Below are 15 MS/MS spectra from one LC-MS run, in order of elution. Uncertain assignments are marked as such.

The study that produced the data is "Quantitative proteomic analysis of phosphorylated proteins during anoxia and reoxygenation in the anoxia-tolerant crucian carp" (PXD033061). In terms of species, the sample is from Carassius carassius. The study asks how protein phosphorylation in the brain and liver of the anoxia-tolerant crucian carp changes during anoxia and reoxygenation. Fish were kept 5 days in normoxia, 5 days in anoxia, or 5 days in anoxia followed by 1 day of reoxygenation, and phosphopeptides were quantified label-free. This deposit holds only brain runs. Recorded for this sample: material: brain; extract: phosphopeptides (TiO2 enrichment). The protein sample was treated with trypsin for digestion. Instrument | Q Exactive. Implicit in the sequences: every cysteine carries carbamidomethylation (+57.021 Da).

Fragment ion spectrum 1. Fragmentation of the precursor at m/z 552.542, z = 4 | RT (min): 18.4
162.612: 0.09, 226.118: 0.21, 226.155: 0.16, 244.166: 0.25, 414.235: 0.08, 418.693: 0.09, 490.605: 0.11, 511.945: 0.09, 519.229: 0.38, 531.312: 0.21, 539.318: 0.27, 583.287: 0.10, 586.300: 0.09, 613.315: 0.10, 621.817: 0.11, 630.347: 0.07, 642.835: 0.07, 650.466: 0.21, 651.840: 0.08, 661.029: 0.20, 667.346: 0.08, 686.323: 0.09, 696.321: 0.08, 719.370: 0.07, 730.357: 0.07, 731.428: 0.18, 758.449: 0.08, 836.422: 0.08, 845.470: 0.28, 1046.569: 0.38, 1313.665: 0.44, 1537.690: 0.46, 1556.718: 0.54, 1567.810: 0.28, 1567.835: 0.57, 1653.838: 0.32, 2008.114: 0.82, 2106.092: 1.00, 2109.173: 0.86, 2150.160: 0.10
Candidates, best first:
1) KADVKPQSNS(+79.97)VKNSIVTSPK	about even
2) KADVKPQS(+79.97)NSVKNSIVTSPK	about even
Assigned peaks (top candidate):
- 226.16: y2-H2O
- 244.17: y2
- 414.24: b4
- 531.31: y5
- 731.43: y7
- 845.47: y8
- 1567.84: y15-H3PO4

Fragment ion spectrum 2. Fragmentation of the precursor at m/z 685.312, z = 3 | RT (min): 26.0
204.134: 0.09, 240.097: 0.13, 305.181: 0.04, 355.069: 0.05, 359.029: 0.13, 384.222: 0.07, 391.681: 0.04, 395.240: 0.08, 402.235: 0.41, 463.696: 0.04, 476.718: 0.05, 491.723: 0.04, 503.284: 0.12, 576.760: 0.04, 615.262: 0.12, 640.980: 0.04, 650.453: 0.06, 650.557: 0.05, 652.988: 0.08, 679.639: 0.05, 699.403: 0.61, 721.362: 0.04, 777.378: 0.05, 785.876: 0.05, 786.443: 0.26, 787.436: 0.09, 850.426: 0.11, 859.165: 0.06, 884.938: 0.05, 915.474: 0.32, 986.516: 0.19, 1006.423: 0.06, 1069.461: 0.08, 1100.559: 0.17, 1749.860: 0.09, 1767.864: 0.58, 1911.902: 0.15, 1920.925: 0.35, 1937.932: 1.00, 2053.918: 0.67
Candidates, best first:
1) S(+79.97)TSKEFGHNAESPVTPTGK	about even
2) STS(+79.97)KEFGHNAESPVTPTGK	less likely
3) ST(+79.97)SKEFGHNAESPVTPTGK	less likely
Assigned peaks (top candidate):
- 204.13: y2
- 305.18: y3
- 384.22: y4-H2O
- 402.24: y4
- 503.28: y5
- 679.64: precursor-NH3(3+)
- 699.40: y7
- 721.36: y14(2+)
- 785.88: y15(2+)
- 786.44: y8
- 884.94: y17-NH3(2+)
- 915.47: y9
- 986.52: y10
- 1100.56: y11
- 1767.86: y17-H2O
- 2053.92: precursor

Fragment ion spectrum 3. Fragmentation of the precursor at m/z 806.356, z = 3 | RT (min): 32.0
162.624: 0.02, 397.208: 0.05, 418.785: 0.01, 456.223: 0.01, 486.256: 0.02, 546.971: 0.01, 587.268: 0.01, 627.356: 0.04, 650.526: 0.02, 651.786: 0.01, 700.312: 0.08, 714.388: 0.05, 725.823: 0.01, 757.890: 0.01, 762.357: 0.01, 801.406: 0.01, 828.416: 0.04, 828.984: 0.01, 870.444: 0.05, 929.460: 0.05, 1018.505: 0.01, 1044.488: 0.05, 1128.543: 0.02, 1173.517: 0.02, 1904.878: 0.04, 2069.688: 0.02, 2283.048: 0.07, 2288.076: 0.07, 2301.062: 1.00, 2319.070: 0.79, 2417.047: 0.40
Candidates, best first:
1) RLTQQSSS(+79.97)FEEDTKSTDSYK	about even
2) RLTQQSS(+79.97)SFEEDTKSTDSYK	about even
Assigned peaks (top candidate):
- 397.21: y3
- 456.22: y8-H2O(2+)
- 587.27: y10(2+)
- 627.36: b5
- 651.79: y11(2+)
- 700.31: y6
- 714.39: b6
- 801.41: b7
- 828.42: y7
- 870.44: b8-H3PO4
- 929.46: y8
- 1044.49: y9
- 1173.52: y10
- 2417.05: precursor

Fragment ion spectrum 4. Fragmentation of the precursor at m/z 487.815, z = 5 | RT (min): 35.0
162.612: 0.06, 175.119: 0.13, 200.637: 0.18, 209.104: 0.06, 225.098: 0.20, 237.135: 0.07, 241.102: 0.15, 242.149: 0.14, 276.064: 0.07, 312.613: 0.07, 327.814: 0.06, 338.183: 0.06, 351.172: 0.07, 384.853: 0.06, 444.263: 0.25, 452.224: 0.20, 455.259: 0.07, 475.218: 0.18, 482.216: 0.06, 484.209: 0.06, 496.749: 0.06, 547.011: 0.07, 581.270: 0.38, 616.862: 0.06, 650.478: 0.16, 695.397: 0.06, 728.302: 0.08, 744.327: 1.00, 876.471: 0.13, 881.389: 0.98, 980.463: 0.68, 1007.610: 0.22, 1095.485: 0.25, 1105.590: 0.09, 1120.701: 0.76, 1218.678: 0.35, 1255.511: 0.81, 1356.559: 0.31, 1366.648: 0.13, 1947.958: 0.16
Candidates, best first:
1) SHM(+15.99)HDLKDVTCDVHYENYR	almost certain
Assigned peaks:
- 175.12: y1
- 225.10: b2
- 237.14: internal VH
- 276.06: internal CD
- 312.61: b5(2+)
- 338.18: y2
- 452.22: y3
- 482.22: y7-NH3(2+)
- 484.21: precursor-H2O(5+)
- 581.27: y4
- 728.30: b12(2+)
- 744.33: y5
- 881.39: y6
- 980.46: y7
- 1095.49: y8
- 1255.51: y9
- 1356.56: y10

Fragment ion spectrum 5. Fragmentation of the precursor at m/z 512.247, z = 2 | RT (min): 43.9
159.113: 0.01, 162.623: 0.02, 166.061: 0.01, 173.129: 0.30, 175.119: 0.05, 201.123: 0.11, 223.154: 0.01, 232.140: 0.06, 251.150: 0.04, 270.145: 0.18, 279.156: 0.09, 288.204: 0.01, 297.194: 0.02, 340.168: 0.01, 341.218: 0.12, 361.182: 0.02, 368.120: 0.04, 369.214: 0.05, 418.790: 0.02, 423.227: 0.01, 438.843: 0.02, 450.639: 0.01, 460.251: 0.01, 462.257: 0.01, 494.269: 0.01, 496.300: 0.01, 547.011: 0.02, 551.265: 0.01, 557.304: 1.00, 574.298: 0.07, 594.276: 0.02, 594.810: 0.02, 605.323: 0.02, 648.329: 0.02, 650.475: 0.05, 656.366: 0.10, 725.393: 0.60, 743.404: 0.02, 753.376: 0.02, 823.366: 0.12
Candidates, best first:
1) TVS(+79.97)VPVEGR	almost certain
Assigned peaks:
- 173.13: a2
- 175.12: y1
- 201.12: b2
- 232.14: y2
- 270.15: b3-H3PO4
- 279.16: y5(2+)
- 361.18: y3
- 368.12: b3
- 369.21: b4-H3PO4
- 460.25: y4
- 557.30: y5
- 656.37: y6
- 725.39: y7-H3PO4
- 823.37: y7

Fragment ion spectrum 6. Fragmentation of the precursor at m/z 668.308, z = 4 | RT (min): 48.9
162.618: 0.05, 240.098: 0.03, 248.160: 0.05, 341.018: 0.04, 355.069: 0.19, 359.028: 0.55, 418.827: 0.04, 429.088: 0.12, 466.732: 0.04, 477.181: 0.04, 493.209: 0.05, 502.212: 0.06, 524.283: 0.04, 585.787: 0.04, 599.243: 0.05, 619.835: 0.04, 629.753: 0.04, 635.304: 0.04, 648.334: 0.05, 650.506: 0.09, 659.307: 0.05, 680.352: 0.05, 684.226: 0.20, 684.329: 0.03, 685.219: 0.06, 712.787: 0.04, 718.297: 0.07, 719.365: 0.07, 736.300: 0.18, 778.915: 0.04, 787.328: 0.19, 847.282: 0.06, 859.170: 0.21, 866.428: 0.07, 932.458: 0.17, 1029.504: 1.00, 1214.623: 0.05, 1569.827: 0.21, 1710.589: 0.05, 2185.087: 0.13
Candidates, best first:
1) TGSDHTHPTS(+79.97)PLMAKPPELSEETK	more likely than not
2) TGSDHTHPT(+79.97)SPLMAKPPELSEETK	less likely
Assigned peaks (top candidate):
- 248.16: y2
- 466.73: y8(2+)
- 502.21: b10-H3PO4(2+)
- 599.24: b6
- 680.35: y12(2+)
- 712.79: b13-H2O(2+)
- 718.30: b7-H2O
- 736.30: b7
- 932.46: y8
- 1029.50: y9
- 1569.83: y14

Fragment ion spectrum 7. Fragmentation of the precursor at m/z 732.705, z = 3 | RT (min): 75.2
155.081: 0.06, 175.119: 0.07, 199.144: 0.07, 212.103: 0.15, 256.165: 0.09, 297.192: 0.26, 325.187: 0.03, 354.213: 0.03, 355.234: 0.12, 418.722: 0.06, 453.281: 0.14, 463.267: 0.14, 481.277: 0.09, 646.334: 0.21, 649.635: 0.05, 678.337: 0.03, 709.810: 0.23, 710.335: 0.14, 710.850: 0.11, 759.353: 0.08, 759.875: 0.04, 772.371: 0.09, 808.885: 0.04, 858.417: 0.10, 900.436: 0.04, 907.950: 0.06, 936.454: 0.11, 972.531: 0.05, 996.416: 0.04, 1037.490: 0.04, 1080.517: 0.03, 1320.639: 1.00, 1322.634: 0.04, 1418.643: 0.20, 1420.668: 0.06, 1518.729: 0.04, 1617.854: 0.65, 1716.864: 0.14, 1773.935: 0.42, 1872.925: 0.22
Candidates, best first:
1) GPGLGVVVVPSVHQGS(+79.97)PMKDR	almost certain
Assigned peaks:
- 155.08: b2
- 175.12: y1
- 199.14: internal VV
- 212.10: b3
- 256.17: internal GVV
- 297.19: a4
- 325.19: b4
- 355.23: internal GVVV
- 453.28: a6
- 463.27: b6-H2O
- 481.28: b6
- 646.33: y5
- 709.81: y12(2+)
- 759.35: y13(2+)
- 772.37: y7-H3PO4
- 808.89: y14(2+)
- 858.42: y15(2+)
- 900.44: y8-H3PO4
- 907.95: y16(2+)
- 972.53: y19-H3PO4(2+)
- 1037.49: y9-H3PO4
- 1320.64: y12-H3PO4
- 1617.85: y15-H3PO4
- 1773.94: y17-H3PO4

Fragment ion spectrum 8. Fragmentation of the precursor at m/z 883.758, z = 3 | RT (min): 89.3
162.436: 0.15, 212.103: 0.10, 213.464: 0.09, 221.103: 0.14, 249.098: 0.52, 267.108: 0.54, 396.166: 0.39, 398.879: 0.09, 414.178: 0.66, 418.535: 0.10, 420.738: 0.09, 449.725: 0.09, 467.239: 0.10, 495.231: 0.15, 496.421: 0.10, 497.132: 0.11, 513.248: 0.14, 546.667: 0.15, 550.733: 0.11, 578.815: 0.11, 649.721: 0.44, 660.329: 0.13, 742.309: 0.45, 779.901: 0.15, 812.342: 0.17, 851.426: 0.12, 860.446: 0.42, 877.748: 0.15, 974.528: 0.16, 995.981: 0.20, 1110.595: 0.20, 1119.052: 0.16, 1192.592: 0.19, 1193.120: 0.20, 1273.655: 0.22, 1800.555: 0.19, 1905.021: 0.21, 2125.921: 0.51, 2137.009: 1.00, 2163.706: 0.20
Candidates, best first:
1) EHFVFTDTDGQVYHITVEGNNVK	highly likely
Assigned peaks:
- 249.10: b2-H2O
- 267.11: b2
- 396.17: b3-H2O
- 414.18: b3
- 495.23: b4-H2O
- 513.25: b4
- 660.33: y6
- 860.45: y8
- 877.75: precursor-H2O(3+)
- 1110.60: y10
- 1273.66: y11
- 2137.01: y19

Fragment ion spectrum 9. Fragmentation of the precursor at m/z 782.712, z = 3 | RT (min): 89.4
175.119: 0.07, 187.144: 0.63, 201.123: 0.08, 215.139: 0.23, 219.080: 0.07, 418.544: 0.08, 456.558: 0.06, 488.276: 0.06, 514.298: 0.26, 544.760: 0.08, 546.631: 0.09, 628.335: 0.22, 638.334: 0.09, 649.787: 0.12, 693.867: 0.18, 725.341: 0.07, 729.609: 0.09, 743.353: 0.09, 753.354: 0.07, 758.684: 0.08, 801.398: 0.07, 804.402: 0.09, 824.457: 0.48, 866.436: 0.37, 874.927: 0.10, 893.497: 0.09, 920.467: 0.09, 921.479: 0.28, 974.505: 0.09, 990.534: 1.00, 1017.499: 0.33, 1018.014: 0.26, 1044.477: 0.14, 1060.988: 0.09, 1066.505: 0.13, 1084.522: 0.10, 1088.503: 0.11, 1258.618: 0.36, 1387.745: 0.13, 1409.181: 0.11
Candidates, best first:
1) TLSDVEDQKELPS(+79.97)PVNPELR	highly likely
Assigned peaks:
- 175.12: y1
- 187.14: a2
- 201.12: internal LS
- 215.14: b2
- 514.30: y4
- 544.76: y9(2+)
- 628.34: y5
- 824.46: y7
- 893.50: y8-H3PO4
- 990.53: y9-H3PO4
- 1017.50: y18-H3PO4(2+)
- 1066.51: y18(2+)
- 1088.50: y9
- 1258.62: b11

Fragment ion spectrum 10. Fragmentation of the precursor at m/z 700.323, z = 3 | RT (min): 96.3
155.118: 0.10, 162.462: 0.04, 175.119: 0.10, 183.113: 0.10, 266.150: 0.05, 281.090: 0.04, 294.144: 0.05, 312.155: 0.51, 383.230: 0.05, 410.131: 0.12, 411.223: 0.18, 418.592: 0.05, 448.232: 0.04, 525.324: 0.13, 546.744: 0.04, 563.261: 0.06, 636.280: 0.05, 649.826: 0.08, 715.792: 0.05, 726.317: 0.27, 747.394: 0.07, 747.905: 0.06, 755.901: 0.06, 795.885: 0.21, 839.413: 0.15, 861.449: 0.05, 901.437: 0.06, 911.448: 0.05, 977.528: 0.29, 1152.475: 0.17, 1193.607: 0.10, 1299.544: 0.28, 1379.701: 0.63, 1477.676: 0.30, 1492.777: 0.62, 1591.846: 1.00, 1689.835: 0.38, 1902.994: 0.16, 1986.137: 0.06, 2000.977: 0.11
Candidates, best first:
1) S(+79.97)LEVLSVTDQGS(+79.97)PTPPRR	about even
2) S(+79.97)LEVLSVTDQGSPT(+79.97)PPRR	less likely
Assigned peaks (top candidate):
- 175.12: y1
- 183.11: b2-H3PO4
- 281.09: b2
- 312.16: b3-H3PO4
- 410.13: b3
- 411.22: b4-H3PO4
- 525.32: y4
- 795.89: y14(2+)
- 901.44: y16-NH3(2+)
- 977.53: y9-H3PO4
- 1193.61: y11-H3PO4
- 1379.70: y13-H3PO4
- 1477.68: y13
- 1492.78: y14-H3PO4
- 1591.85: y15-H3PO4
- 1689.84: y15

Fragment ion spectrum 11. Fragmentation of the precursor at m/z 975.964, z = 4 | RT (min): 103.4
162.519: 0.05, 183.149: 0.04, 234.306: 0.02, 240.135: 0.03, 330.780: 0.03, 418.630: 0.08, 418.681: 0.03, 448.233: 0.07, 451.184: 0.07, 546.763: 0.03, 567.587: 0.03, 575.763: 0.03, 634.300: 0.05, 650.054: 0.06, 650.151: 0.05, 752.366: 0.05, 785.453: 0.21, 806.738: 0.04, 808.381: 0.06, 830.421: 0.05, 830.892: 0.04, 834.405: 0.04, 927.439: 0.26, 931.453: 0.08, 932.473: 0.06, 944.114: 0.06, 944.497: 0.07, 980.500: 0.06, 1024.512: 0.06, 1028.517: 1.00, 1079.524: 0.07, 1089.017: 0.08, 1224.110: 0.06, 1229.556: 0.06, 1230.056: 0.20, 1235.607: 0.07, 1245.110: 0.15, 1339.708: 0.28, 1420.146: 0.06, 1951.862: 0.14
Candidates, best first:
1) EKSLEKMELASSPSQES(+79.97)PADIHSPLTPPVTADLCR	more likely than not
Assigned peaks:
- 240.14: b2-H2O
- 448.23: y3
- 634.30: y5
- 830.42: y15-NH3(2+)
- 834.41: y7
- 931.45: y8
- 980.50: y18(2+)
- 1028.52: y9
- 1079.52: y20-H3PO4(2+)
- 1229.56: b22-NH3(2+)
- 1235.61: y23-H3PO4(2+)
- 1339.71: y12

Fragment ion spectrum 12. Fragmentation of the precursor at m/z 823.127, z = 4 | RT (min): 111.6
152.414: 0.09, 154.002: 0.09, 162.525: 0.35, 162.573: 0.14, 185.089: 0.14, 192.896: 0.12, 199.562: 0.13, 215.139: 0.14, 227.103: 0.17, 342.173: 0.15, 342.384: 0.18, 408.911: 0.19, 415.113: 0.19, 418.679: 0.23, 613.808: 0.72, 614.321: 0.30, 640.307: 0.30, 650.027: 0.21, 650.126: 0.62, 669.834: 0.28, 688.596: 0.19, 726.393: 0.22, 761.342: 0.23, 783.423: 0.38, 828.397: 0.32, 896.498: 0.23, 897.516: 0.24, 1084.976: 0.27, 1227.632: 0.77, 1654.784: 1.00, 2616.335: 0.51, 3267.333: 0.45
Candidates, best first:
1) LFGHSQLIQS(+79.97)DDDVGDQQPFANAHDVLSR	about even
Assigned peaks:
- 613.81: y11(2+)
- 726.39: y6
- 783.42: b7
- 896.50: b8
- 1654.78: y15

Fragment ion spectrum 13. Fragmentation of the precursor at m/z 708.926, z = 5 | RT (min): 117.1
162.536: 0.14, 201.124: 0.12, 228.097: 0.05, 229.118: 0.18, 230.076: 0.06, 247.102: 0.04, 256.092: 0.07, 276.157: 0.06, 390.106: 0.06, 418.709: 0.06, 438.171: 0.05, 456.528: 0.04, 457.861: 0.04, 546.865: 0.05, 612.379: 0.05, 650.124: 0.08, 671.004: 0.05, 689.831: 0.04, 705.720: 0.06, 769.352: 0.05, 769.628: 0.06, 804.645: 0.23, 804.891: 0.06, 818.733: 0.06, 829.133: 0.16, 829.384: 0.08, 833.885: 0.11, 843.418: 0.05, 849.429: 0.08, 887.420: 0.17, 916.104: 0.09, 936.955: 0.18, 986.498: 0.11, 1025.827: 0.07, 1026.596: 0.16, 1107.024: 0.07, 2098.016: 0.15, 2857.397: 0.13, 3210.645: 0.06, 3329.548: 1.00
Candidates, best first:
1) IDSATDLEY(+79.97)LKDSHVDQLYMHHMETLVEK	less likely
2) IDS(+79.97)ATDLEYLKDSHVDQLYMHHMETLVEK	less likely
3) IDSATDLEYLKDS(+79.97)HVDQLYMHHMETLVEK	less likely
4) IDSAT(+79.97)DLEYLKDSHVDQLYMHHMETLVEK	less likely
Assigned peaks (top candidate):
- 201.12: a2
- 229.12: b2
- 276.16: y2
- 887.42: y14(2+)
- 936.96: y15(2+)
- 986.50: y8

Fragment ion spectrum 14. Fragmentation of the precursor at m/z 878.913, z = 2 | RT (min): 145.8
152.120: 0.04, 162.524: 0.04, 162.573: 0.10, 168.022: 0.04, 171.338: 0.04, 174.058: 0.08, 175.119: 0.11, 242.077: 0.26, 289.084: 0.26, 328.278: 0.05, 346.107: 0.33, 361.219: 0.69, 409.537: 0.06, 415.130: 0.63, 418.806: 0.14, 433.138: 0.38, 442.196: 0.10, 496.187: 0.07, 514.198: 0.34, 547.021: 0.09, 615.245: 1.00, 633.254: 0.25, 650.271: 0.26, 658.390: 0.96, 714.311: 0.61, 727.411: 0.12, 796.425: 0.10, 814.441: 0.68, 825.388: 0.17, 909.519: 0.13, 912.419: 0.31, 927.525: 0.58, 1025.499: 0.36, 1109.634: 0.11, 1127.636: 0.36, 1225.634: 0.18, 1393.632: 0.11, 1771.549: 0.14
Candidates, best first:
1) (+42.01)-MDGSVTVLSS(+79.97)PTVSVR	almost certain
Assigned peaks:
- 174.06: b1
- 175.12: y1
- 289.08: b2
- 346.11: b3
- 361.22: y3
- 415.13: b4-H2O
- 433.14: b4
- 514.20: b5-H2O
- 615.25: b6-H2O
- 633.25: b6
- 658.39: y6
- 714.31: b7-H2O
- 727.41: y7-H3PO4
- 814.44: y8-H3PO4
- 825.39: y7
- 912.42: y8
- 927.53: y9-H3PO4
- 1025.50: y9
- 1127.64: y11-H3PO4

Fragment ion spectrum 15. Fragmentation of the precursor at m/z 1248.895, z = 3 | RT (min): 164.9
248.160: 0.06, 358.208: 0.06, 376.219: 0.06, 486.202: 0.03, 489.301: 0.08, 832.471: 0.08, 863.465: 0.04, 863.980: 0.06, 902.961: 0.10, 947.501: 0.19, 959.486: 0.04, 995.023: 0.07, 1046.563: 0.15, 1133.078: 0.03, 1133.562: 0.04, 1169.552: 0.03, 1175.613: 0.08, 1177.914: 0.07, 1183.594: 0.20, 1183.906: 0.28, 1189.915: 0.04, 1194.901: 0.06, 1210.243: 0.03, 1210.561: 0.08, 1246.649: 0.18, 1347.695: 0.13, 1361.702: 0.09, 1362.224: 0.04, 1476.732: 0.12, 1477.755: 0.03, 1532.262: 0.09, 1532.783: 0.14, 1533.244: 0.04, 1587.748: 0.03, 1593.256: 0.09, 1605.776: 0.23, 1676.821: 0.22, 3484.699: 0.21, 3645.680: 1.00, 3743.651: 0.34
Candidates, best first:
1) SLM(+15.99)S(+79.97)S(+79.97)PEDLTKDFEALKAEETAEVDETLLQTK	about even
2) S(+79.97)LM(+15.99)SS(+79.97)PEDLTKDFEALKAEETAEVDETLLQTK	about even
3) S(+79.97)LM(+15.99)S(+79.97)SPEDLTKDFEALKAEETAEVDETLLQTK	less likely
Assigned peaks (top candidate):
- 248.16: y2
- 358.21: y3-H2O
- 376.22: y3
- 489.30: y4
- 832.47: y7
- 902.96: y16(2+)
- 947.50: y8
- 995.02: y18(2+)
- 1046.56: y9
- 1133.08: y20(2+)
- 1175.61: y10
- 1246.65: y11
- 1347.70: y12
- 1361.70: y24(2+)
- 1476.73: y13
- 1532.26: y27(2+)
- 1605.78: y14
- 1676.82: y15